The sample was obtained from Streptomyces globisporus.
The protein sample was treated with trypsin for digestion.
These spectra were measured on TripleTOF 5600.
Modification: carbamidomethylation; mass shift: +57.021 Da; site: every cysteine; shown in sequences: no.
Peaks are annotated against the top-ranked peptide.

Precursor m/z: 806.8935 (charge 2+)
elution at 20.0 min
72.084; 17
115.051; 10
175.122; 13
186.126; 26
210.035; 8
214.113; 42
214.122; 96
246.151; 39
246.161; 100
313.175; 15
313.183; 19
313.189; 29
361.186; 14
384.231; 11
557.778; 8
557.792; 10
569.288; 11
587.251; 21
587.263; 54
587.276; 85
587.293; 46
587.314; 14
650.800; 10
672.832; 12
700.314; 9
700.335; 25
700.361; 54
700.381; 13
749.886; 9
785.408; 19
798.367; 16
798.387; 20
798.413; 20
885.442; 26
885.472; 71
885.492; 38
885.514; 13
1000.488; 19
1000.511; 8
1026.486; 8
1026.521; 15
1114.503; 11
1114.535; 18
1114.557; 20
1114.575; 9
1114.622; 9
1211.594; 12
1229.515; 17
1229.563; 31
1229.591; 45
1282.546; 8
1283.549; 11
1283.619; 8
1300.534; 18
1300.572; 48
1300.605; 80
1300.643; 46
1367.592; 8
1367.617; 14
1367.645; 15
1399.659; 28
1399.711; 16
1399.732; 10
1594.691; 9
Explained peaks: 115.051 = b1; 175.122 = y1; 186.126 = a2; 214.122 = b2; 313.189 = b3; 361.186 = y3; 384.231 = b4; 557.778 = y10++; 587.276 = y5; 650.800 = y12++; 700.335 = y13++; 700.361 = y6; 749.886 = y14++; 798.387 = precursor-NH3++; 885.472 = y8; 1000.511 = y9; 1026.521 = b10; 1114.557 = y10; 1229.563 = y11; 1300.605 = y12; 1367.645 = b13; 1399.659 = y13
Peptide call: [+43.0058]-AVVADNDGKLPEDAR
Chance of being right: 85%
Not ruled out: -
Modifications: carbamylation on the N-terminus
Elemental formula: C66H109N21O26
Theoretical neutral mass: 1611.7853 Da
Matched intensity: 43%
Backbone bonds with an ion: 12 of 14
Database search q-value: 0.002